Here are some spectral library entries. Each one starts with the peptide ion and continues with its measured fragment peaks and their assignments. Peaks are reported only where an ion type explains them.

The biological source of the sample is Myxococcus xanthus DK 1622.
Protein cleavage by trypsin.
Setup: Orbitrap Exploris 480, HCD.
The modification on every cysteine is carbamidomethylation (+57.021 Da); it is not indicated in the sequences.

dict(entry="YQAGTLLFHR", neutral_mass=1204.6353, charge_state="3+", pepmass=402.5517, productMz=np.array([275.107, 285.136, 286.669, 292.130, 312.179, 363.168, 384.730, 393.734, 422.246, 448.759, 457.766, 459.247, 503.224, 512.788, 513.282, 572.331, 685.416, 786.455, 843.482, 914.532]), i=np.array([9, 6, 9, 31, 36, 5, 8, 6, 15, 10, 18, 100, 5, 17, 26, 81, 28, 6, 14, 5]), ion=["b2-NH3+", "int(FH)", "y4++", "b2+", "y2+", "b3+", "y6-H2O++", "y6++", "y7++", "y8-H2O++", "y8++", "y3+", "b5-H2O+", "y9-H2O++", "y9-NH3++", "y4+", "y5+", "y6+", "y7+", "y8+"])
Confidence in the match: 99%